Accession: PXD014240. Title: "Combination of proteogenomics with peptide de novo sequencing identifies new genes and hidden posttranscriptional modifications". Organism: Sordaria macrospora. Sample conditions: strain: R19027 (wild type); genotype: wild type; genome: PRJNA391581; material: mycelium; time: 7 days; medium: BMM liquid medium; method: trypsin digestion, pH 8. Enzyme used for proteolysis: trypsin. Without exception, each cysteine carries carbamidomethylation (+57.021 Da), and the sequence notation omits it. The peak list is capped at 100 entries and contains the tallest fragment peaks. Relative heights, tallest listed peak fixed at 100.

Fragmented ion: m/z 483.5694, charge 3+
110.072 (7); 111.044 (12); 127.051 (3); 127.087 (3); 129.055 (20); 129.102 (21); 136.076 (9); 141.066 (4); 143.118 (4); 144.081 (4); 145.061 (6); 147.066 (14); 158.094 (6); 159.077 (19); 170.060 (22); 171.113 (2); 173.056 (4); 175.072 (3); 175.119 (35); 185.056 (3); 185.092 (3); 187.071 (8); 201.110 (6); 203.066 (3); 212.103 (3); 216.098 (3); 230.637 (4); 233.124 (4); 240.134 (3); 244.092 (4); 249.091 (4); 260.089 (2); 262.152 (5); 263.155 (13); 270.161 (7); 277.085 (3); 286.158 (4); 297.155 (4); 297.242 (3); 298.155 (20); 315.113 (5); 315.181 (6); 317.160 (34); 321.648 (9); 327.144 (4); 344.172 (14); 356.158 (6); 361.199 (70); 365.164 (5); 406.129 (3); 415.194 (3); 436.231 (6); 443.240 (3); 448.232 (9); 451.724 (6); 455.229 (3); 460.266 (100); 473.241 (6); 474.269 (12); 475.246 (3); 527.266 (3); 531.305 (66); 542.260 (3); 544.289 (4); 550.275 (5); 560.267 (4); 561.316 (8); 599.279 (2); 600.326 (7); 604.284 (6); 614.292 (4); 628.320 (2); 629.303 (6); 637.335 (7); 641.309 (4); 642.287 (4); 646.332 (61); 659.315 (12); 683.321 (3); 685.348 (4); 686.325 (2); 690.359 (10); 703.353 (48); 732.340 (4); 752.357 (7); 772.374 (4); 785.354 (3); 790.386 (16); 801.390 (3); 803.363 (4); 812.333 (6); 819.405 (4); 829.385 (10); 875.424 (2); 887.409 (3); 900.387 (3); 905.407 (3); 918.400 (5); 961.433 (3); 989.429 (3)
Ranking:
1. WKGTADSGN(deam)AVWR (prob. 98%)
Mods: deamidation on N9
Molecular formula: C64H93N19O20
Calculated mass: 1447.6844 Da
Matched intensity: 61%
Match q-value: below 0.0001
Protein match: CENP-V/GFA domain-containing protein (SMACR_06573, A0A8S8ZSD7)
Protein's organism: Sordaria macrospora
Precursor neutral mass: 1447.686 Da
Order not fixed by the main ion series: W1-K2, G3-A5
Peak labels: 127.051 is internal SG-H2O | 141.066 is internal GT-H2O | 143.118 is internal AV-CO | 145.061 is internal SG | 158.094 is b2²⁺ | 159.077 is internal GT | 171.113 is internal AV | 173.056 is internal GN(deam) | 175.072 is internal DS-CO | 175.119 is y1 | 185.056 is internal DS-H2O | 187.071 is internal AD | 203.066 is internal DS | 230.637 is y3²⁺ | 244.092 is internal GN(deam)A | 260.089 is internal DSG | 286.158 is internal VW | 298.155 is b2-NH3 | 315.181 is b2 | 321.648 is b6-NH3²⁺ | 344.172 is y2-NH3 | 361.199 is y2 | 365.164 is b7-NH3²⁺ | 443.240 is y3-NH3 | 460.266 is y3 | 527.266 is b5-NH3 | 531.305 is y4 | 544.289 is b5 | 629.303 is y5-NH3 | 641.309 is b6-H2O | 642.287 is b6-NH3 | 646.332 is y5 | 659.315 is b6 | 686.325 is y6-NH3 | 703.353 is y6 | 772.374 is y7-H2O | 785.354 is b8-H2O | 790.386 is y7 | 803.363 is b8 | 887.409 is y8-H2O | 900.387 is b9-H2O | 905.407 is y8 | 918.400 is b9 | 961.433 is a10 | 989.429 is b10